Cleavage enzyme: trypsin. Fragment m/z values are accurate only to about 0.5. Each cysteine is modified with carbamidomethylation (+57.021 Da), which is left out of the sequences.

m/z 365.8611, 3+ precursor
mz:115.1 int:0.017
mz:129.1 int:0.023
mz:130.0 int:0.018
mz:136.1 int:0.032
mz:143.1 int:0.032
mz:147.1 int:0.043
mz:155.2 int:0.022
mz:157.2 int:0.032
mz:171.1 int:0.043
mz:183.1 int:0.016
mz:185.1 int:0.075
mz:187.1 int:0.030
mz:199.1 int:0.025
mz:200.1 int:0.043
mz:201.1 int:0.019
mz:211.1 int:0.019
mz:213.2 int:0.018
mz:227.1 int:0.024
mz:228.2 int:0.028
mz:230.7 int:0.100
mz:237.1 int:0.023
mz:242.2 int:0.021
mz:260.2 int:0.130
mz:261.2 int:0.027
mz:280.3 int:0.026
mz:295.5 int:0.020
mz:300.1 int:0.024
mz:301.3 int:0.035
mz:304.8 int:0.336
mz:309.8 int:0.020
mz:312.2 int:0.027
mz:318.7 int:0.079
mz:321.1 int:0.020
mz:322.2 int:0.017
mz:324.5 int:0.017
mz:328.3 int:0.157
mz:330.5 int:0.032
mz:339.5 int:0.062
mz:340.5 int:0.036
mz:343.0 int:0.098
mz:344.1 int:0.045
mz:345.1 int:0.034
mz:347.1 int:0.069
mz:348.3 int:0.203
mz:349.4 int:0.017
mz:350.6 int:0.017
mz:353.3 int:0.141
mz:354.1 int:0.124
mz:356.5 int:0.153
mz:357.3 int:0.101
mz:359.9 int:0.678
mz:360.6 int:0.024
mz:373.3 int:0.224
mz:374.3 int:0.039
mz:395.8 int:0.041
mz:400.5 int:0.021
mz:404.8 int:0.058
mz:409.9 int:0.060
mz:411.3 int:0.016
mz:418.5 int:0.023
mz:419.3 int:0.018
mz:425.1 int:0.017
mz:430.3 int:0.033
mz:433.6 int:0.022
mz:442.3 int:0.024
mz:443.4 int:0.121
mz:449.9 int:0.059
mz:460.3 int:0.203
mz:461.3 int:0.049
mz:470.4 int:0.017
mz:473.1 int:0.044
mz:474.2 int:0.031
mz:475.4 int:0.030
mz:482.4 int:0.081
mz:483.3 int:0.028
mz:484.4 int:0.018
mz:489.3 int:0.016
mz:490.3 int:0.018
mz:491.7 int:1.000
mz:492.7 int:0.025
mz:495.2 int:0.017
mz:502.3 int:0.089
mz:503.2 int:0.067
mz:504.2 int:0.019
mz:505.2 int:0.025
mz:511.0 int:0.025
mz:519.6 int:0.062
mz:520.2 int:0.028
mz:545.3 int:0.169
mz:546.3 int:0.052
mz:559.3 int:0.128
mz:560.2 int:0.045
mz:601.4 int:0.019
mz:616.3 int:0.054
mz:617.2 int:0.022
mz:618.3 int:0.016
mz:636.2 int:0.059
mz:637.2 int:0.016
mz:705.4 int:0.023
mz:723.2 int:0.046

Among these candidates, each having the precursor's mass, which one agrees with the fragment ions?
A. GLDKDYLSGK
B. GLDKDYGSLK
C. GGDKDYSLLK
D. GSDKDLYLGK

C, namely GGDKDYSLLK.

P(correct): 99%
Peaks accounted for:
- Imm-Y, 136.1
- y1, 147.1
- y4++, 230.7
- y2, 260.2
- b7-H2O++, 353.3
- prec-H2O+++, 359.9
- y3, 373.3
- y3 iso1, 374.3
- y4-NH3, 443.4
- y4, 460.3
- y4 iso1, 461.3
- b5, 473.1
- y8-H2O++, 482.4
- y8++, 491.7
- b6, 636.2
- b6 iso1, 637.2
- b7, 723.2